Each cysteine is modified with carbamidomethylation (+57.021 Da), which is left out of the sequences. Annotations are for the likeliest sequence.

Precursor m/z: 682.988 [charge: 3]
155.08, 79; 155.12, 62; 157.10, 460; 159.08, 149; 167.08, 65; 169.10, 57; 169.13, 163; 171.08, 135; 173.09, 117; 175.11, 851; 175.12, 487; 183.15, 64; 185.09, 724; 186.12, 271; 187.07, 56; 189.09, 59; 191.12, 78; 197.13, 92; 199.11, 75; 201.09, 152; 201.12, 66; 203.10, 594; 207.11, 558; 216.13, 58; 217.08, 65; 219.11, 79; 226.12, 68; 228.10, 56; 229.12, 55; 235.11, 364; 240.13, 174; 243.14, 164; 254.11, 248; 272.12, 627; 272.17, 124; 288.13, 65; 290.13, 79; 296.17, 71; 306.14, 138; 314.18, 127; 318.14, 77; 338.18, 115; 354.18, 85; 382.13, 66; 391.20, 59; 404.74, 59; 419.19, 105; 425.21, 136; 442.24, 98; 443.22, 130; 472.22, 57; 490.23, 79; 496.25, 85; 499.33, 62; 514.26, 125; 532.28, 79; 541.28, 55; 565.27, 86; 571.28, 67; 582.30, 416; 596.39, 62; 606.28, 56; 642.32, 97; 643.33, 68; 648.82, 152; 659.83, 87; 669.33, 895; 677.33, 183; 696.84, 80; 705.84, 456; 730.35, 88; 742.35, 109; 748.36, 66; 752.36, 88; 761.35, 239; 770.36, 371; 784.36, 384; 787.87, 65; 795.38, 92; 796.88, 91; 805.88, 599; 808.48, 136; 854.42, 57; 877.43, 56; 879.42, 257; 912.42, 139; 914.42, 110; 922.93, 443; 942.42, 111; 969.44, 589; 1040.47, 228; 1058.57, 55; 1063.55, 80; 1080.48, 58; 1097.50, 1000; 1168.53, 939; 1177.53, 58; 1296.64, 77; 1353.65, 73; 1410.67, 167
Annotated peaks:
175.12: y1
338.18: y2
582.30: y4
669.33: y5
784.36: y6
912.42: y7
969.44: y8
1040.47: y9
1097.50: y10
1168.53: y11
1296.64: y12
648.82: y12++
1353.65: y13
677.33: y13++
1410.67: y14
705.84: y14++
770.36: y15++
805.88: y16++
922.93: y18++
203.10: b2
290.13: b3
879.42: b9
565.27: y4-NH3
1080.48: y10-NH3
696.84: y14-H2O++
761.35: y15-H2O++
796.88: y16-H2O++
185.09: b2-H2O
272.12: b3-H2O
419.19: b4-H2O
490.23: b5-H2O
175.11: a2
159.08: int(EG-CO)
171.08: int(TS-H2O)
173.09: int(AE-CO)
186.12: int(GK)
187.07: int(EG)
189.09: int(TS)
191.12: int(FA-CO)
201.09: int(AE)
207.11: int(SF-CO)
219.11: int(FA)
235.11: int(SF)
243.14: int(GGK)
288.13: int(SFA-H2O)
306.14: int(SFA)
314.18: int(GGKA)
Suggested sequence: TTSFAEGGKAGAGQDSPFYR 0.99
Mods: none | Explained intensity: 74% | From protein: Glycogen synthase kinase 3 (GSK3, A0A8E6P5B8) | Protein positions: 7-26 | Observed mass: 2045.942 Da | Stretches of unproven order: P17-F18

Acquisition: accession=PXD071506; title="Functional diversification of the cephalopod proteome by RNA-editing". Species listed for the study: Homo sapiens and Doryteuthis pealeii. Protease used: trypsin. Peptides were fragmented with HCD and the spectra were recorded on Orbitrap Exploris 480.